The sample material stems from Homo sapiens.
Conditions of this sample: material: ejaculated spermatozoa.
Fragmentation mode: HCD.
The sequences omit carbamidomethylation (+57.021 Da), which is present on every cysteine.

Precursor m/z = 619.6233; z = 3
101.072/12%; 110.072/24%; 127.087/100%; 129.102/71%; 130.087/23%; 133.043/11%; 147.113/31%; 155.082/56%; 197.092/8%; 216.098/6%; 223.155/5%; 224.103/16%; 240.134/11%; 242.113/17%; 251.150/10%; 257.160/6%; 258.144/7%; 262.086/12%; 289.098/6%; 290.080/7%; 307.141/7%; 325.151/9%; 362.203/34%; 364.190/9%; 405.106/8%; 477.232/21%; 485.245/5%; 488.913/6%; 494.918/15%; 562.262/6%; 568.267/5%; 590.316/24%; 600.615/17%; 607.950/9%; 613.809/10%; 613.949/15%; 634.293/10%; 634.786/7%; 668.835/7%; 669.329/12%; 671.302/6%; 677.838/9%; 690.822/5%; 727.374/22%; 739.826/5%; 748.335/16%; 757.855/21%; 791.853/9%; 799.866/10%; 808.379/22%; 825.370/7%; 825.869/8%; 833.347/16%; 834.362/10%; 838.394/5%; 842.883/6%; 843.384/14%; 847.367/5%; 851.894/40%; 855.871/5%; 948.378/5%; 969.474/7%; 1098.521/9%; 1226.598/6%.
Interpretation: GPSTCQKENQHLDSQK (99%)
PTMs: only the fixed ones
Chemical formula: C74H121N25O29S
Error: -0.1 ppm
Backbone bonds with an ion: 14 of 15
Taxon: Homo sapiens
Residues whose order the peaks leave open: N9-Q10
Assigned peaks: Imm-Q = 101.072 | Imm-H = 110.072 | a2 = 127.087 | y1-H2O = 129.102 | y1-NH3 = 130.087 | Imm-C(cam) = 133.043 | y1 = 147.113 | b2 = 155.082 | internal-SQ = 216.098 | internal-HL-CO = 223.155 | b3-H2O = 224.103 | b3 = 242.113 | internal-HL = 251.150 | y2-H2O = 257.160 | y2-NH3 = 258.144 | internal-TC = 262.086 | internal-CQ = 289.098 | b4-H2O = 325.151 | y3 = 362.203 | y6^2+ = 364.190 | y4 = 477.232 | y8^2+ = 485.245 | y14^3+ = 568.267 | y5 = 590.316 | y15^3+ = 600.615 | y10^2+ = 613.809 | precursor-NH3^3+ = 613.949 | y11-H2O^2+ = 668.835 | y11-NH3^2+ = 669.329 | y11^2+ = 677.838 | b12^2+ = 690.822 | y6 = 727.374 | b13-NH3^2+ = 739.826 | b13^2+ = 748.335 | y12^2+ = 757.855 | b14^2+ = 791.853 | y13-NH3^2+ = 799.866 | y13^2+ = 808.379 | y14-H2O^2+ = 842.883 | y14-NH3^2+ = 843.384 | b15-NH3^2+ = 847.367 | y14^2+ = 851.894 | b15^2+ = 855.871 | y8 = 969.474 | y9 = 1098.521